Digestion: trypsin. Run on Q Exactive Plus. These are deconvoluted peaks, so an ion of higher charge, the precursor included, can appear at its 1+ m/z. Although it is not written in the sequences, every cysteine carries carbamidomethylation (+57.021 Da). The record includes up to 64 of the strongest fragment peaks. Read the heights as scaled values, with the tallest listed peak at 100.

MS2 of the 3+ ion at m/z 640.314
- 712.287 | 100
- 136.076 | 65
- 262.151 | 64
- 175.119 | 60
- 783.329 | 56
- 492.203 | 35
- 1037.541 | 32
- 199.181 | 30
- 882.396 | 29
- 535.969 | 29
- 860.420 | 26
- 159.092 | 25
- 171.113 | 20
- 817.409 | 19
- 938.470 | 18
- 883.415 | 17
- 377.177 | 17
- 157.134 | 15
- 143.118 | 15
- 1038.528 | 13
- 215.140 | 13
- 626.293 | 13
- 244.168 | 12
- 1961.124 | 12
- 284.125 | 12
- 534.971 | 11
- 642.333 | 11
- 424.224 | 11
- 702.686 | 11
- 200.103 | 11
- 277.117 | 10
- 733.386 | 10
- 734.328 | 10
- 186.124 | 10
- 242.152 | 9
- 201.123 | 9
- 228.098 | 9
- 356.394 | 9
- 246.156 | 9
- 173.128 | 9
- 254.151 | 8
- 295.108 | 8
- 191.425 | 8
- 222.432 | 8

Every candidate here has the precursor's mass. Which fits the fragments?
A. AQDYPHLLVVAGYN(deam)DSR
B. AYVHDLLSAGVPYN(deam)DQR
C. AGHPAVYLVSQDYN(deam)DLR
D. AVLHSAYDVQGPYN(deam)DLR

Candidate A. Compare the matched b and y ions: 11 for A, 1 for B, 1 for C and 2 for D.

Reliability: almost certain
Fragment annotation:
136.076  immonium Y
143.118  int. VA-CO
171.113  int. VA
175.119  y1
200.103  b2
262.151  y2
377.177  y3
492.203  y4
712.287  y6
783.329  y7
860.420  y15^2
882.396  y8
938.470  b8
1037.541  b9